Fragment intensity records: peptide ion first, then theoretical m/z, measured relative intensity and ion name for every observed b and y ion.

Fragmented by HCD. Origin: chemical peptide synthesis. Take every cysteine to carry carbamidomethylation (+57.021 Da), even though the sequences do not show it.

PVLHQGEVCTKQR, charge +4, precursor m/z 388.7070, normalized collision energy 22
175.1190	3 "y1"
197.1284	10 "b2"
224.1394	22 "b4 2+"
266.6637	4 "y4 2+"
288.1686	15 "b5 2+"
303.1775	10 "y2"
310.2125	3 "b3"
316.6794	2 "b6 2+"
346.6790	15 "y5 2+"
369.1855	18 "y9 3+"
381.2007	7 "b7 2+"
396.2133	23 "y6 2+"
414.8718	39 "y10 3+"
430.7349	3 "b8 2+"
431.2725	6 "y3"
447.2714	18 "b4"
452.5665	91 "y11 3+"
460.7346	8 "y7 2+"
485.5893	100 "y12 3+"
489.2453	72 "y8 2+"
510.7502	2 "b9 2+"
532.3202	7 "y4"
553.2746	36 "y9 2+"
621.8040	13 "y10 2+"
678.3461	2 "y11 2+"
692.3508	7 "y5"
761.3940	1 "b7"
791.4193	2 "y6"

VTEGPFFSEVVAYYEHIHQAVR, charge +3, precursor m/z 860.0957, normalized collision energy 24
175.1190	5 "y1"
201.1234	33 "b2"
274.1874	3 "y2"
330.1660	3 "b3"
345.2245	2 "y3"
387.1874	10 "b4"
430.7461	3 "y7 2+"
473.2831	5 "y4"
576.7991	4 "y9 2+"
610.3420	8 "y5"
631.3086	3 "b6"
658.3307	5 "y10 2+"
693.8493	9 "y11 2+"
723.4260	5 "y6"
743.3835	17 "y12 2+"
778.3770	5 "b7"
792.9177	17 "y13 2+"
857.4390	23 "y14 2+"
900.9550	100 "y15 2+"
974.4892	50 "y16 2+"
989.5275	4 "y8"
1048.0234	14 "y17 2+"
1096.5498	80 "y18 2+"
1125.0605	100 "y19 2+"
1152.5908	8 "y9"
1189.5818	75 "y20 2+"
1240.1057	22 "y21 2+"
1315.6542	9 "y10"
1386.6913	8 "y11"
1485.7598	4 "y12"
1584.8281	2 "y13"

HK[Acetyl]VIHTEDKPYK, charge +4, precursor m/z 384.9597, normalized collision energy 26
147.1128	27 "y1"
204.1181	55 "y3 2+"
268.1656	9 "y4 2+"
308.1717	31 "b2"
310.1761	41 "y2"
325.6790	17 "y5 2+"
329.1952	27 "b5 2+"
339.8382	5 "y8 3+"
377.5366	4 "b9 3+"
379.7190	21 "b6 2+"
407.2289	100 "y3"
409.8875	7 "b10 3+"
410.5557	2 "y10 3+"
440.7242	16 "y7 2+"
444.2403	23 "b7 2+"
464.2420	15 "b11 3+"
467.2575	10 "y11 3+"
501.7538	74 "b8 2+"
509.2536	16 "y8 2+"
520.3242	34 "b4"
535.3239	4 "y4"
565.7957	20 "y9 2+"
650.3508	10 "y5"
657.3831	8 "b5"
779.3934	4 "y6"
880.4411	4 "y7"
887.4734	1 "b7"
1002.5003	2 "b8"

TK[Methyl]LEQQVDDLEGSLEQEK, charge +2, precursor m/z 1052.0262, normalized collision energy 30
244.1656	29 "b2"
276.1554	20 "y2"
357.2496	24 "b3"
404.2140	31 "y3"
486.2922	77 "b4"
533.2566	27 "y4"
742.4094	19 "b6"
790.3941	91 "y7"
841.4778	35 "b7"
956.5048	34 "b8"
1032.5208	68 "y9"
1071.5317	100 "b9"
1147.5477	67 "y10"
1184.6157	19 "b10"
1262.5747	63 "y11"
1313.6583	36 "b11"
1457.7118	20 "b13"

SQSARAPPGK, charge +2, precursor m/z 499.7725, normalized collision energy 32
147.1128	21 "y1"
216.0979	44 "b2"
301.1562	13 "b6 2+"
301.1870	18 "y3"
303.1299	4 "b3"
349.6826	15 "b7 2+"
392.2272	7 "y8 2+"
398.2398	29 "y4"
456.2565	10 "y9 2+"
469.2769	10 "y5"
530.2681	16 "b5"
601.3052	44 "b6"
625.3780	3 "y6"
696.4152	17 "y7"
698.3580	13 "b7"
783.4471	100 "y8"
852.4323	37 "b9"

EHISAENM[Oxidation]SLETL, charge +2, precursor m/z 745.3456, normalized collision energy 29
132.1019	28 "y1"
233.1496	100 "y2"
267.1088	25 "b2"
362.1922	15 "y3"
380.1928	19 "b3"
464.6951	25 "b8 2+"
467.2249	8 "b4"
508.2111	25 "b9 2+"
538.2620	6 "b5"
564.7531	9 "b10 2+"
629.2744	14 "b11 2+"
667.3046	22 "b6"
679.7983	10 "b12 2+"
781.3475	17 "b7"
928.3829	29 "b8"
1015.4149	40 "b9"
1110.4983	29 "y10"
1128.4990	33 "b10"
1257.5416	66 "b11"

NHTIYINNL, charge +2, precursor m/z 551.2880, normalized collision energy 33
132.1019	9 "y1"
246.1448	13 "y2"
252.1091	46 "b2"
353.1568	33 "b3"
360.1878	4 "y3"
428.7192	2 "b7 2+"
466.2408	53 "b4"
629.3042	100 "b5"
742.3882	33 "b6"
856.4312	14 "b7"
970.4741	4 "b8"

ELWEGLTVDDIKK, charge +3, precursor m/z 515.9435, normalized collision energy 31
147.1128	28 "y1"
194.6496	4 "y3 2+"
243.1339	19 "b2"
252.1630	4 "y4 2+"
275.2078	26 "y2"
309.6765	9 "y5 2+"
359.2107	12 "y6 2+"
388.2918	25 "y3"
409.7346	43 "y7 2+"
429.2133	5 "b3"
466.2766	11 "y8 2+"
494.7873	71 "y9 2+"
503.3188	25 "y4"
558.2559	3 "b4"
559.3086	51 "y10 2+"
615.2773	6 "b5"
618.3457	100 "y5"
652.3483	44 "y11 2+"
708.8903	4 "y12 2+"
717.4141	60 "y6"
728.3614	3 "b6"
818.4618	83 "y7"
931.5459	6 "y8"
988.5673	43 "y9"
1117.6100	13 "y10"

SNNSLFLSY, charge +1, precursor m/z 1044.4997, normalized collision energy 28
182.0812	4 "y1"
202.0822	43 "b2"
269.1132	54 "y2"
316.1252	47 "b3"
382.1973	14 "y3"
403.1572	100 "b4"
516.2413	79 "b5"
529.2657	25 "y4"
642.3497	8 "y5"
663.3097	86 "b6"
729.3818	3 "y6"
776.3937	39 "b7"
863.4258	18 "b8"

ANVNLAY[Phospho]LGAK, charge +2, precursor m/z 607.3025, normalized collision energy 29
147.1128	4 "y1"
186.0873	93 "b2"
218.1499	3 "y2"
275.1714	12 "y3"
285.1557	20 "b3"
388.2554	16 "y4"
399.1987	9 "b4"
408.2068	3 "y7 2+"
465.2282	2 "y8 2+"
512.2827	12 "b5"
514.7625	4 "y9 2+"
583.3198	2 "b6"
631.2851	40 "y5"
702.3222	100 "y6"
815.4063	61 "y7"
929.4492	95 "y8"
939.4335	1 "b8"
1028.5176	31 "y9"

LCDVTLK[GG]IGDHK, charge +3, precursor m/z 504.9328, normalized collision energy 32
147.1128	33 "y1"
274.1220	34 "b2"
284.1717	63 "y2"
389.1489	26 "b3"
399.1987	9 "y3"
406.2247	15 "y6 2+"
456.2201	72 "y4"
462.7667	12 "y7 2+"
472.7471	2 "b7 2+"
488.2173	10 "b4"
513.2905	38 "y8 2+"
529.2892	4 "b8 2+"
562.8248	18 "y9 2+"
569.3042	100 "y5"
589.2650	12 "b5"
620.3382	54 "y10 2+"
700.3536	68 "y11 2+"
702.3491	8 "b6"
811.4421	65 "y6"
924.5261	34 "y7"
944.4870	6 "b7"
1025.5739	49 "y8"
1124.6422	7 "y9"
1239.6692	3 "y10"

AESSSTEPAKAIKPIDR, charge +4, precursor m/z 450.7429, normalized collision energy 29
201.0870	19 "b2"
288.1190	4 "b3"
314.6925	11 "y5 2+"
370.2328	59 "y10 3+"
375.1510	4 "b4"
470.8005	17 "y8 2+"
500.2827	6 "y4"
506.3191	32 "y9 2+"
554.8455	100 "y10 2+"
563.2308	2 "b6"
619.3668	5 "y11 2+"
628.3777	55 "y5"
669.8906	7 "y12 2+"
713.4066	9 "y13 2+"
756.9227	2 "y14 2+"
940.5938	5 "y8"

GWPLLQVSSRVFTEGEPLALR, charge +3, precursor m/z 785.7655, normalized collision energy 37
175.1190	30 "y1"
244.1080	29 "b2"
285.1921	9 "y5 2+"
341.1608	9 "b3"
569.3770	41 "y5"
694.3882	6 "y12 2+"
698.4196	7 "y6"
737.9042	9 "y13 2+"
755.4410	26 "y7"
781.4203	29 "y14 2+"
830.9545	49 "y15 2+"
884.4836	10 "y8"
894.9838	65 "y16 2+"
951.5258	100 "y17 2+"
985.5313	15 "y9"
1008.0678	39 "y18 2+"
1056.5942	65 "y19 2+"
1132.5997	9 "y10"